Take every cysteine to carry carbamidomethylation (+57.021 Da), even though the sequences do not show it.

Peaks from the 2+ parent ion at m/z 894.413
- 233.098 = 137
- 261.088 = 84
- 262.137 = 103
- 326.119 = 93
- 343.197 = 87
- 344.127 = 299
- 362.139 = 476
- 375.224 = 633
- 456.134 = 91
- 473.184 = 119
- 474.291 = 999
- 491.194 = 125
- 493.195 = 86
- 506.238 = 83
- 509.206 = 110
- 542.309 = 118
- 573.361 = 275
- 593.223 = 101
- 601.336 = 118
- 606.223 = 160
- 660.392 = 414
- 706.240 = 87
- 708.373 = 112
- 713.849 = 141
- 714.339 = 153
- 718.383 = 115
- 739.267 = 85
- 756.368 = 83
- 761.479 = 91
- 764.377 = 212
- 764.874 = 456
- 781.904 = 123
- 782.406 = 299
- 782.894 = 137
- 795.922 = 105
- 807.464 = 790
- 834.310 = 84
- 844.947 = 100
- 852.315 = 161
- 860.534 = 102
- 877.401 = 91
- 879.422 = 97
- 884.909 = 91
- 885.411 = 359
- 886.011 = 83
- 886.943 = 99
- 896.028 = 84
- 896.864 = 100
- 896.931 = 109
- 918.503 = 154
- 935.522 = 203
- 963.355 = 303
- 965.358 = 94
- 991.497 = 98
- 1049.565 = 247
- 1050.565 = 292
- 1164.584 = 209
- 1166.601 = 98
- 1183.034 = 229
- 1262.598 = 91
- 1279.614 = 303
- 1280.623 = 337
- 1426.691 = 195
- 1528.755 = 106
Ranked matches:
1. Q(+0.98)MTFDDNQFSVVLDK	99%
Mods: deamidation on Q1
Formula: C78H118N18O28S
Monoisotopic mass: 1786.8084 Da
Matched intensity: 63%
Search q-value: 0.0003
Precursor neutral mass: 1786.811 Da
Stretches of unproven order: Q1-M2, D14-K15
Fragment ions: 233.098 (a2) | 261.088 (b2) | 262.137 (y2) | 344.127 (b3-H2O) | 362.139 (b3) | 375.224 (y3) | 474.291 (y4) | 491.194 (b4-H2O) | 509.206 (b4) | 573.361 (y5) | 606.223 (b5-H2O) | 660.392 (y6) | 713.849 (y12^2+) | 739.267 (b6) | 764.377 (y13^2+) | 807.464 (y7) | 885.411 (prec-H2O^2+) | 918.503 (y8-NH3) | 935.522 (y8) | 963.355 (b8-H2O) | 1049.565 (y9) | 1050.565 (y9 M+1) | 1164.584 (y10) | 1262.598 (y11-NH3) | 1279.614 (y11) | 1280.623 (y11 M+1) | 1426.691 (y12)

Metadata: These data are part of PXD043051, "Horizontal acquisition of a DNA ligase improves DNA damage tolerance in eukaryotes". Source organism: Adineta vaga. The protease here was trypsin. The measurements were made on timsTOF Pro.